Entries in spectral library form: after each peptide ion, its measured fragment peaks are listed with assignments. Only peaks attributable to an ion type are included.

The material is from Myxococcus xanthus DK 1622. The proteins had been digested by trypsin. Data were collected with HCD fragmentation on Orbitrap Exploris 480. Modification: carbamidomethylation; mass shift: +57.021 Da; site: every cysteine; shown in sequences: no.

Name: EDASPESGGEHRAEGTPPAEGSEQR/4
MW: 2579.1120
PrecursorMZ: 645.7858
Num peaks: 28
260.131 7 y4^2+
266.151 13 internal PPA
279.635 7 y5-H2O^2+
298.104 9 b3-H2O
303.177 20 y2
385.137 25 b4-H2O
395.193 13 internal PPAE
403.149 6 b4
432.223 15 y3
437.209 12 y8^2+
485.734 79 y9^2+
519.257 17 y4
576.275 95 y5
687.308 16 y6-H2O
705.320 67 y6
726.669 45 y21^3+
746.311 7 b15-H2O^2+
755.676 9 y22^3+
776.358 35 y7
779.355 8 y23^3+
796.834 100 b16-H2O^2+
805.842 29 b16^2+
873.409 49 y8
929.404 29 b19-H2O^2+
938.410 11 b19^2+
970.468 10 y9
976.449 14 y19^2+
1040.977 8 y20^2+
Est. probability: 99%

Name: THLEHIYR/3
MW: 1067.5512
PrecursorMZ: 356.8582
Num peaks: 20
294.666 49 y4^2+
309.654 11 b5^2+
321.156 7 y2-NH3
323.175 100 y7^3+
338.182 76 y2
350.185 8 y5-H2O^2+
350.852 11 precursor-H2O^3+
352.197 17 b3
359.187 13 y5^2+
362.182 8 internal HLE-H2O
380.194 18 internal HLE
415.731 35 y6^2+
451.267 70 y3
481.242 17 b4
484.262 17 y7^2+
517.250 7 internal HLEH
588.326 24 y4
618.302 10 b5
717.367 14 y5
830.449 7 y6
Est. probability: 99%

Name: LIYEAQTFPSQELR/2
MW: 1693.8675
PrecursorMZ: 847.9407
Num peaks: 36
265.119 8 internal YE-CO
277.157 3 internal IY
288.203 8 y2
293.114 25 internal YE
301.153 2 internal AQT
311.135 8 internal EAQ-H2O
329.146 9 internal EAQ
364.151 18 internal YEA
390.239 12 b3
406.197 7 internal IYE
417.246 4 y3
477.237 9 internal IYEA
492.211 5 internal YEAQ
519.283 12 b4
544.286 2 y9-H2O^2+
545.306 3 y4
562.325 4 a5
590.318 8 b5
632.339 5 y5
712.361 4 y6-NH3
718.378 4 b6
725.851 4 y12-H2O^2+
729.390 100 y6
801.420 4 b7-H2O
819.421 5 b7
838.934 3 precursor-H2O^2+
839.426 4 precursor-NH3^2+
876.458 48 y7
977.505 60 y8
1087.554 6 y9-H2O
1088.544 7 y9-NH3
1105.564 46 y9
1159.578 4 y10-NH3
1176.602 44 y10
1305.643 26 y11
1468.709 25 y12
Est. probability: 99%